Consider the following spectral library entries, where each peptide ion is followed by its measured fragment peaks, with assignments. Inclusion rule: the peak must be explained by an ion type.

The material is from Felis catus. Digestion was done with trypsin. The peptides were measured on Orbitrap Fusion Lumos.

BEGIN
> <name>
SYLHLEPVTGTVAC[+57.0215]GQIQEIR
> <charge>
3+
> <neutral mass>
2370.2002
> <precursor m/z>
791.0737
No. mass/charge RA Annotation
1 110.071 20.0 imm. H
2 133.043 11.2 imm. C(cam)
3 175.119 39.8 y(1)
4 288.203 23.9 y(2)
5 346.119 13.0 internal-C[+57.0215]GQ
6 417.246 18.1 y(3)
7 420.718 12.5 b(7)++
8 501.247 33.9 b(4)
9 520.774 18.2 b(9)++
10 545.305 36.8 y(4)
11 586.332 28.6 a(5)
12 599.811 10.8 b(11)++
13 614.331 27.0 b(5)
14 658.390 23.7 y(5)
15 743.373 77.2 b(6)
16 786.446 16.4 y(6)
17 843.470 72.6 y(7)
18 939.493 56.9 b(8)
19 1003.498 92.1 y(8)
20 1074.534 100.0 y(9)
21 1097.564 11.9 b(10)
22 1180.597 29.1 b(11)-H2O
END
How sure: near certain

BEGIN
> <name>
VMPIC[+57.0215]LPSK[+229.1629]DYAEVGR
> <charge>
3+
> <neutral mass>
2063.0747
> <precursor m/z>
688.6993
No. mass/charge RA Annotation
1 133.043 2.9 imm. C(cam)
2 175.119 2.5 y(1)
3 183.149 28.7 internal-PI-CO
4 203.121 17.4 a(2)
5 211.144 10.4 internal-PI
6 230.170 2.9 cleaved tag
7 231.116 4.6 b(2)
8 246.127 7.9 internal-IC[+57.0215]-CO
9 274.122 4.7 internal-IC[+57.0215]
10 331.209 7.0 y(3)
11 371.175 23.8 internal-PIC[+57.0215]
12 484.259 4.4 internal-PIC[+57.0215]L
13 531.289 2.5 y(5)
14 611.996 2.5 y(14)+++
15 627.338 5.5 y(9)++
16 657.377 5.6 internal-PSK[+229.1629]D
17 666.860 3.4 y(10)-H2O++
18 675.864 100.0 y(10)++
19 694.351 16.2 y(6)
20 732.406 25.5 y(11)++
21 803.414 2.2 y(12)-H2O++
22 803.910 4.8 y(12)-NH3++
23 809.378 4.2 y(7)
24 812.420 70.9 y(12)++
25 868.962 20.7 y(13)++
26 917.488 41.8 y(14)++
27 1350.716 12.3 y(10)
END
How sure: near certain

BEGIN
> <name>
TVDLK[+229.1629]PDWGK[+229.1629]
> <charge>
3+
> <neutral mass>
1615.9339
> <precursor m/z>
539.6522
No. mass/charge RA Annotation
1 159.091 20.2 imm. W
2 185.091 11.8 internal-PD-CO
3 201.123 29.4 b(2)
4 213.086 32.3 internal-PD
5 230.170 55.4 cleaved tag
6 301.678 13.5 y(3)-NH3++
7 376.275 37.8 y(1)
8 416.231 49.2 y(5)++
9 433.297 91.2 y(2)
10 442.275 12.8 b(6)++
11 586.377 8.2 internal-DLK[+229.1629]
12 619.375 100.0 y(3)
13 734.402 67.3 y(4)
14 786.491 60.6 b(5)
15 831.455 91.9 y(5)
END
How sure: near certain

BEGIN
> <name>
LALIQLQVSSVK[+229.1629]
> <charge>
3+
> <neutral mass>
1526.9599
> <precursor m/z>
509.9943
No. mass/charge RA Annotation
1 101.071 14.1 imm. Q
2 157.133 13.4 a(2)
3 185.129 16.4 b(2)
4 230.170 35.9 cleaved tag
5 298.212 18.0 b(3)
6 376.276 100.0 y(1)
7 411.296 12.4 b(4)
8 426.272 12.9 internal-ALIQ
9 475.345 54.2 y(2)
10 539.351 26.9 b(5)
11 562.376 37.5 y(3)
12 649.409 55.6 y(4)
13 748.476 36.7 y(5)
END
How sure: near certain

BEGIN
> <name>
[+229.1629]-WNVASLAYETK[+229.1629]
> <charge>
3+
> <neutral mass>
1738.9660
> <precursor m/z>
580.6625
No. mass/charge RA Annotation
1 136.075 36.0 imm. Y
2 173.128 3.3 internal-SL-CO
3 201.123 2.5 internal-SL
4 207.112 8.9 internal-AY-CO
5 230.170 17.2 cleaved tag
6 235.107 3.1 internal-AY
7 265.118 7.0 internal-YE-CO
8 293.113 7.1 internal-YE
9 376.213 4.2 y(4)-H2O++
10 376.276 32.7 y(1)
11 376.701 3.4 y(4)-NH3++
12 416.249 4.5 b(1)
13 459.314 2.8 y(2)-H2O
14 477.323 62.5 y(2)
15 530.292 33.0 b(2)
16 588.355 13.3 y(3)-H2O
17 601.366 7.9 a(3)
18 606.366 43.7 y(3)
19 629.360 29.3 b(3)
20 700.397 24.2 b(4)
21 751.419 5.5 y(4)-H2O
22 759.434 3.9 a(5)
23 769.423 100.0 y(4)
24 787.429 60.1 b(5)
25 840.464 15.6 y(5)
26 872.519 4.9 a(6)
27 882.502 10.8 b(6)-H2O
28 900.512 21.2 b(6)
29 971.549 28.5 b(7)
END
How sure: near certain